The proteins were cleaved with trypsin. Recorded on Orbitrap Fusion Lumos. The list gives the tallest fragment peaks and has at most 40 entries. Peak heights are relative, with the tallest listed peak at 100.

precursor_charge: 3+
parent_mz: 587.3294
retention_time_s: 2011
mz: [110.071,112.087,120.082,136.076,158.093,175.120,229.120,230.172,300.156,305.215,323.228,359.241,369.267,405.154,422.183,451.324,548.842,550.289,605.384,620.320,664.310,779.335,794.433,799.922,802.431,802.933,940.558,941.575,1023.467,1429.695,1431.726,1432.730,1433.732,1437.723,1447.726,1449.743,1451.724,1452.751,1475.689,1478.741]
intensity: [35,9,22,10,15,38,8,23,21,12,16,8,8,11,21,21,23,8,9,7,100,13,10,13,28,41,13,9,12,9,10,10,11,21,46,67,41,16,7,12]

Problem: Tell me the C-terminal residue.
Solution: Arginine [R].

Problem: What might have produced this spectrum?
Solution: (tmtpro)-K(tmtpro)LMDLEC(cam)SR (99%)

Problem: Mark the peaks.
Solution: 112.09 (imm(R-NH3)) | 158.09 (y1-NH3) | 175.12 (y1) | 305.22 (cleaved tag) | 369.27 (b1^2) | 405.15 (y3-NH3) | 422.18 (y3) | 548.84 (b4^2) | 605.38 (b5^2) | 664.31 (y5) | 779.34 (y6) | 1023.47 (y8)

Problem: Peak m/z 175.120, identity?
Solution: That peak, m/z 175.120, is y1: the last residue (R), charge 1+.